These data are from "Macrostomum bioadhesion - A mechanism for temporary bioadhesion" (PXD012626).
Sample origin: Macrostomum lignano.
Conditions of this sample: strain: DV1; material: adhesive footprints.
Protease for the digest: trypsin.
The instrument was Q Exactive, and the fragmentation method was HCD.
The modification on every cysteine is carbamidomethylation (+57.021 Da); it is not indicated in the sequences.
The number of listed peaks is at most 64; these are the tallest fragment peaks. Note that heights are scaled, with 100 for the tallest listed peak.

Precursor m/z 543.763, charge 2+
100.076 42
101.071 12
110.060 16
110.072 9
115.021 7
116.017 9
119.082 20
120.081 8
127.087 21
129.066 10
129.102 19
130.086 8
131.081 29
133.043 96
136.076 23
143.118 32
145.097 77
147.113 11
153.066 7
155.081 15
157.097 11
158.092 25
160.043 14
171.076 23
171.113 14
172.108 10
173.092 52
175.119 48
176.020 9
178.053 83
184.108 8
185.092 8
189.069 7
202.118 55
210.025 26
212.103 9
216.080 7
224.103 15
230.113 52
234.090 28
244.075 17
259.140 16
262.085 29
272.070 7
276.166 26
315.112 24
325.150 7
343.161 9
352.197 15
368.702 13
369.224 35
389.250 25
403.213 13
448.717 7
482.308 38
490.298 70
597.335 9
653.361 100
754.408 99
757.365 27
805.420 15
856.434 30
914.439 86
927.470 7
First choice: ATCTYTITR (confidence 0.99)
Modifications: only the fixed ones
Elemental formula: C45H75N13O16S
Calculated monoisotopic mass: 1085.5175 Da
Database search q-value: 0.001
Organism: Macrostomum lignano
Measured neutral mass: 1085.511 Da
Identified fragments:
100.076 42 ?
101.071 12 ?
110.060 16 ?
110.072 9 ?
115.021 7 ?
116.017 9 ?
119.082 20 ?
120.081 8 ?
127.087 21 ?
129.066 10 ?
129.102 19 ?
130.086 8 ?
131.081 29 ?
133.043 96 immonium C(cam)
136.076 23 immonium Y
143.118 32 ?
145.097 77 a2+
147.113 11 ?
153.066 7 ?
155.081 15 b2-H2O+
157.097 11 ?
158.092 25 y1-NH3+
160.043 14 ?
171.076 23 ?
171.113 14 ?
172.108 10 ?
173.092 52 b2+
175.119 48 y1+
176.020 9 ?
178.053 83 ?
184.108 8 ?
185.092 8 ?
189.069 7 ?
202.118 55 ?
210.025 26 ?
212.103 9 ?
216.080 7 ?
224.103 15 ?
230.113 52 ?
234.090 28 int TC-CO
244.075 17 int TC-H2O
259.140 16 y2-NH3+
262.085 29 int TC
272.070 7 ?
276.166 26 y2+
315.112 24 b3-H2O+
325.150 7 ?
343.161 9 ?
352.197 15 ?
368.702 13 y6-H2O++
369.224 35 ?
389.250 25 y3+
403.213 13 ?
448.717 7 y7-H2O++
482.308 38 ?
490.298 70 y4+
597.335 9 ?
653.361 100 y5+
754.408 99 y6+
757.365 27 ?
805.420 15 ?
856.434 30 ?
914.439 86 y7+
927.470 7 ?